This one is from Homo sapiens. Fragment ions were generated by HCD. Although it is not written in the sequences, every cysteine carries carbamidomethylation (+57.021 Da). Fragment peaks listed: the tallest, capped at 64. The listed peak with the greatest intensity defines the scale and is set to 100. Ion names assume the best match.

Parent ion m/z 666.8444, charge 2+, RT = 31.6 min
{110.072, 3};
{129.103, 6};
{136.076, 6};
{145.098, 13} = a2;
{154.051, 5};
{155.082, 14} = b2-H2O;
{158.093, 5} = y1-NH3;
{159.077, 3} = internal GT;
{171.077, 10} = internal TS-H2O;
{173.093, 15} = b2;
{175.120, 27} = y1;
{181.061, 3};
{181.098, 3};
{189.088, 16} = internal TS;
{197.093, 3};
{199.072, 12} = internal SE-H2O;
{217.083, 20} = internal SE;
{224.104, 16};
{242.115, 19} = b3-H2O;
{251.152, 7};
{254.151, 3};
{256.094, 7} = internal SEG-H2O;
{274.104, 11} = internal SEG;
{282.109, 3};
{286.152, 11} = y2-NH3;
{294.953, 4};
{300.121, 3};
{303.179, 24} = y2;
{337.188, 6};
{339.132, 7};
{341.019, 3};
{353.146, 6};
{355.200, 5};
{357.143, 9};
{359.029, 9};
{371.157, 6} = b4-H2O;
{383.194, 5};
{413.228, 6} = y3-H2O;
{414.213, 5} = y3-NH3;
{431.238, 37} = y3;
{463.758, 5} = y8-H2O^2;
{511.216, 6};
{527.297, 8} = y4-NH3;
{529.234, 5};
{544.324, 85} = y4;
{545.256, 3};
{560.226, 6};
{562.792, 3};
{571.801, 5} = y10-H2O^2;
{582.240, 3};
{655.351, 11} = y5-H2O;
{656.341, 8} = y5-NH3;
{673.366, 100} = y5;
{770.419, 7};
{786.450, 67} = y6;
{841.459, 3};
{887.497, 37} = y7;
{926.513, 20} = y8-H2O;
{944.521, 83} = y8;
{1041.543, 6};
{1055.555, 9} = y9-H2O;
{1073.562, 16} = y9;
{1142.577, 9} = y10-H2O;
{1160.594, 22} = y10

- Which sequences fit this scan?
  ATSEGTLELQQR (confident)

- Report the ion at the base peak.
  Assignment for m/z 673.366: y5, i.e. the last 5 residues (ELQQR), charge 1+.